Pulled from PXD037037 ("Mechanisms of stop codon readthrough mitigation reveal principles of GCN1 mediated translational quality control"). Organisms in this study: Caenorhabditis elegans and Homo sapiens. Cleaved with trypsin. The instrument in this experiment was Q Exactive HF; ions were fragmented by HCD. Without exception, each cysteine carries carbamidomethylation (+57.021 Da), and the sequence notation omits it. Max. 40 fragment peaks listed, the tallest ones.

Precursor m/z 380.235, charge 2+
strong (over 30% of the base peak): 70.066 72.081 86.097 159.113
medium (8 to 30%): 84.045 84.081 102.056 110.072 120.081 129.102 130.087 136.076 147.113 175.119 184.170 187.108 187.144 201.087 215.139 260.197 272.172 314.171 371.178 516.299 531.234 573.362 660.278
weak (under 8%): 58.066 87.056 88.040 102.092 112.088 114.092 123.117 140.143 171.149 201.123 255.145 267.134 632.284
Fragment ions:
147.113	y1 +K
260.197	y2 +L
573.362	y5 +EAL
187.108	b2 +SV
129.102	y1-H2O
130.087	y1-NH3
159.113	a2
201.087	int. EA
314.171	int. EAL
72.081	immonium V
84.045	immonium E-H2O
84.081	immonium K-NH3
86.097	immonium L/I
102.056	immonium E
Likeliest peptide: SVEALLK (50%); alternatively SVEALIK (30%)
Precursor neutral mass: 758.455 Da